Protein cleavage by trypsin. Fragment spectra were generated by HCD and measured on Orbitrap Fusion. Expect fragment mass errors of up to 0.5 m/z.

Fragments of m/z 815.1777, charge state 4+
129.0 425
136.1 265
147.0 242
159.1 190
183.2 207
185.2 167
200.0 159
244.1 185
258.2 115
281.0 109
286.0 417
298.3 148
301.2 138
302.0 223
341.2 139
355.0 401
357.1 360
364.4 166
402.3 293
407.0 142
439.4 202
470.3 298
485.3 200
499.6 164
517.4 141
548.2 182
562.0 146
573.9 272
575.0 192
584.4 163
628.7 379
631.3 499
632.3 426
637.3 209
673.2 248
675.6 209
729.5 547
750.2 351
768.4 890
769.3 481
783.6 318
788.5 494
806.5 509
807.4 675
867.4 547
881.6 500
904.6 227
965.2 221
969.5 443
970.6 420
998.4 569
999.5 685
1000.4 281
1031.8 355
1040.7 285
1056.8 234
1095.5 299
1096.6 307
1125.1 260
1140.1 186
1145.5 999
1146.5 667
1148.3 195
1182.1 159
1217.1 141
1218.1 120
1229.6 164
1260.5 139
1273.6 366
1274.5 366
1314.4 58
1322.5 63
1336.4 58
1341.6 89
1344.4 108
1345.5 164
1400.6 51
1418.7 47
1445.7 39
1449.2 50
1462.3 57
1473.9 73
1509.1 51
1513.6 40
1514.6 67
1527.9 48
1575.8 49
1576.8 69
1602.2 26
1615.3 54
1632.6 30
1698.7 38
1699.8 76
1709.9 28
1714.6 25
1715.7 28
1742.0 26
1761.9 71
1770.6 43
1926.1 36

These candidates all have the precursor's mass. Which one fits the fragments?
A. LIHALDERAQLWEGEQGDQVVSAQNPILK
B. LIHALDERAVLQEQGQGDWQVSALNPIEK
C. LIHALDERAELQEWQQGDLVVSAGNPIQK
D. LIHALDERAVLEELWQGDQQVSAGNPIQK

A: LIHALDERAQLWEGEQGDQVVSAQNPILK.

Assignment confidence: secure
Fragment ions: y1 at 147.0 | y4 at 470.3 | y5 at 584.4 | y7 at 783.6 | y9 at 969.5 | y9++ at 485.3 | y18++ at 999.5 | b3 at 364.4 | b5 at 548.2 | b13 at 1575.8 | b13++ at 788.5 | b14 at 1632.6 | b15 at 1761.9 | b15++ at 881.6 | b18++ at 1031.8 | b19++ at 1095.5 | b20++ at 1145.5 | b23++ at 1273.6 | y1-H2O at 129.0 | b17-H2O++ at 965.2 | a12 at 1418.7 | imm W at 159.1